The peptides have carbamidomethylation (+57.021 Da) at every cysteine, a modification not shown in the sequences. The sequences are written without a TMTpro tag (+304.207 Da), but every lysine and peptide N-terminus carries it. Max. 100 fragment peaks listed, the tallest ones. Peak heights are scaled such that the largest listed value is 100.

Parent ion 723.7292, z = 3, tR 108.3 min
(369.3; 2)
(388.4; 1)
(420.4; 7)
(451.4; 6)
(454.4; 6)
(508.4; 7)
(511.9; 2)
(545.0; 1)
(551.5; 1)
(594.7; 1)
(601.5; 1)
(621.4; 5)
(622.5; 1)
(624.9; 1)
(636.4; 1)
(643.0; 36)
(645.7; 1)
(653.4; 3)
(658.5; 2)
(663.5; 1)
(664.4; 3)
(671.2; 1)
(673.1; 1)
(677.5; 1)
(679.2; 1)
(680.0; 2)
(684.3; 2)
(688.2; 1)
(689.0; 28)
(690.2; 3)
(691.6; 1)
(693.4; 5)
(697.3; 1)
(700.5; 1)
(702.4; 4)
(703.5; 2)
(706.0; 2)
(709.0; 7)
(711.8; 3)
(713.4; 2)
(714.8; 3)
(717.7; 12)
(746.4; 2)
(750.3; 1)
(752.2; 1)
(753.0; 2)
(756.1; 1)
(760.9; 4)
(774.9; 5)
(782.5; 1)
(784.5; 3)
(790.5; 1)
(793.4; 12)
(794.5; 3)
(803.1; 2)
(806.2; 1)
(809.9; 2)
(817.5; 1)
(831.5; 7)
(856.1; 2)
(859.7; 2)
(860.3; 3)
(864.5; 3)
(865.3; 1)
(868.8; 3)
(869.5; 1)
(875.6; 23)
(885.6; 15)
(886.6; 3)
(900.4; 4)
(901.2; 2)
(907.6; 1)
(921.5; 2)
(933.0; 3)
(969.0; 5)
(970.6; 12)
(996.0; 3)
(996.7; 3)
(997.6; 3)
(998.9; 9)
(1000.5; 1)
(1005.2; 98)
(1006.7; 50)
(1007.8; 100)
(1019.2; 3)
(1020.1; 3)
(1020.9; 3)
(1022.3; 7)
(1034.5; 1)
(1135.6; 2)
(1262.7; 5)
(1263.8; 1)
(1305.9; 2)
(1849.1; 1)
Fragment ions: -
Top hit: unassigned
Precursor neutral mass: 2168.166 Da

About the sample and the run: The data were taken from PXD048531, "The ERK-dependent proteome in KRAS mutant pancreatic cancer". Taxon: Homo sapiens. Recorded for this sample: material: cultured cells; health: pancreatic ductal adenocarcinoma (KRAS mutant); extract: total peptides (global proteome); multiplexed conditions: SCH772984 1 uM vs vehicle (DMSO), 1 h and 24 h; fraction: 8. Proteolysis: trypsin. Mass spectrometer: Orbitrap Fusion Lumos. Fragmentation method: CID. Fragment tolerance: 0.5 m/z.